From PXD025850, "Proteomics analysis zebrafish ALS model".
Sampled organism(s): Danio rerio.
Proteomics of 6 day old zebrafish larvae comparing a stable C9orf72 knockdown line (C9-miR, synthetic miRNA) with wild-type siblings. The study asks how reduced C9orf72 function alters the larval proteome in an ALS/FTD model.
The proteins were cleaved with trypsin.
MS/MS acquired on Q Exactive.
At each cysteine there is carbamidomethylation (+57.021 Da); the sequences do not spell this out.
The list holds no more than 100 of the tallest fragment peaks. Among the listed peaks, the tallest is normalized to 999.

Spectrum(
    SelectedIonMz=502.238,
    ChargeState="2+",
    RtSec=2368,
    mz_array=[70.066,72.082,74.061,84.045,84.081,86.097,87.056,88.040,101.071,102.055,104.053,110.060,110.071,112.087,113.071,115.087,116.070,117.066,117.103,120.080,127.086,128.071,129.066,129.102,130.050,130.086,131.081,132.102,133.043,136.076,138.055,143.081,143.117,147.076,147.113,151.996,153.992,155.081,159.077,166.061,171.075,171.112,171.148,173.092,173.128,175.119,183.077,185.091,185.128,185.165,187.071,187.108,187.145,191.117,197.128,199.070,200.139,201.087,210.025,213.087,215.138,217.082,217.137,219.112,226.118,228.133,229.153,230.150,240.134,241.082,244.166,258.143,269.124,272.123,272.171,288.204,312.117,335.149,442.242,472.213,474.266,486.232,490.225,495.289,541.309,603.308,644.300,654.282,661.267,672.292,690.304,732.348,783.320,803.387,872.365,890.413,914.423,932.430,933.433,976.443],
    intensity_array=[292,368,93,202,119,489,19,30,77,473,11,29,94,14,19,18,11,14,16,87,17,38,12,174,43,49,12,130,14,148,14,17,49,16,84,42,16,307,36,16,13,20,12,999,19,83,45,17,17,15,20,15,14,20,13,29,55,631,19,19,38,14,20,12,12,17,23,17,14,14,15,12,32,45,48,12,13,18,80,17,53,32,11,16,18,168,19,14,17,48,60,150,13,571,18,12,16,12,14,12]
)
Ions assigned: 175.119 [y1 +R] | 603.308 [y5] | 732.348 [y6 +E] | 803.387 [y7 +A] | 201.087 [b2 +EA] | 272.123 [b3 +A] | 183.077 [b2-H2O] | 102.055 [a1] | 173.092 [a2] | 115.087 [internal-AA-CO] | 143.081 [internal-AA] | 159.077 [internal-AD-CO] | 187.071 [internal-AD] | 84.045 [imm. E-H2O] | 86.097 [imm. L/I] | 88.040 [imm. D] | 112.087 [imm. R-NH3]
Top hit: EAAEADLER
Probability: 90%
Mods: none
Theoretical neutral mass: 1002.4618 Da
Protein match: Amyloid-beta A4 precursor protein-binding family A member 1 isoform X1 (apba1a, A0AC58JM18)
Protein positions: 14-22
Neutral mass: 1002.461 Da
Order not fixed by the main ion series: E1-A2, A5-E8